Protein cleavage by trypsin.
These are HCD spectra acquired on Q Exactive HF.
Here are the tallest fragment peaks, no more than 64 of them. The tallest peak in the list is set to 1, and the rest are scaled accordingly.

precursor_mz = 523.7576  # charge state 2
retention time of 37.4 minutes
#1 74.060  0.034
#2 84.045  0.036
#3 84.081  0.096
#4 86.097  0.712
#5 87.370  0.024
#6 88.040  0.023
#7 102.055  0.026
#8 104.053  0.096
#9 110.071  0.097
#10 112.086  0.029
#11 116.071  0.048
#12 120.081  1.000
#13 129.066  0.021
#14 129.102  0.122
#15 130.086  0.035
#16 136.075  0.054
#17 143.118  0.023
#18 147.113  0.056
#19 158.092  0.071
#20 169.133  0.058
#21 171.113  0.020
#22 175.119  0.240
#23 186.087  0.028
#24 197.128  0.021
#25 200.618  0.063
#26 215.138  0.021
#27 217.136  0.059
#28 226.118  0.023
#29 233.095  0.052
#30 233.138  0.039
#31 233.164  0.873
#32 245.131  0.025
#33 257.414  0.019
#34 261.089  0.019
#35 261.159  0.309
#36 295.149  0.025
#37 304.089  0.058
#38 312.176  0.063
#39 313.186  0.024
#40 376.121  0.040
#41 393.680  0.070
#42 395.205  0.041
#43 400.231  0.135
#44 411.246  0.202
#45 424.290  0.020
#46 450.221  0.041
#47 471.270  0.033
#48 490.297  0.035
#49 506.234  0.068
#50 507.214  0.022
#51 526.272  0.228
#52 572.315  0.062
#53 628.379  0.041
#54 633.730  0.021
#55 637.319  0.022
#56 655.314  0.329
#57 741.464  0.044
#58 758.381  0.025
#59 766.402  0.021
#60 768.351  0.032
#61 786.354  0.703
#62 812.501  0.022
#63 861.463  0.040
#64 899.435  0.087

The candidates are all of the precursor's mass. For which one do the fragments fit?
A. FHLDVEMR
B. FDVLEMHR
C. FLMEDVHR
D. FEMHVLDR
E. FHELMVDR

Option: C; peptide: FLMEDVHR. Matched b and y ions stand at 3 for A, 4 for B, 10 for C, 3 for D and 3 for E.

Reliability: 99%
Marked peaks: immonium E-H2O = 84.05; immonium L/I = 86.10; immonium D = 88.04; immonium E = 102.06; immonium M = 104.05; immonium H = 110.07; immonium R-NH3 = 112.09; immonium F = 120.08; y1-NH3 = 158.09; y1 = 175.12; internal-LM-CO = 217.14; internal-ME-CO = 233.10; a2 = 233.16; internal-LM = 245.13; internal-ME = 261.09; b2 = 261.16; y2-NH3 = 295.15; y2 = 312.18; y6^2 = 393.68; y3 = 411.25; y7^2 = 450.22; y4 = 526.27; y5 = 655.31; y6-H2O = 768.35; y6 = 786.35; y7 = 899.44
Further peaks fit a co-eluting peptide: KPVVGFIAGETAPAGR (3+, m/z 523.96): y4 = 400.23; b4 = 424.29; y5 = 471.27; y6 = 572.32; b6 = 628.38; b7 = 741.46; y8 = 758.38; b8 = 812.50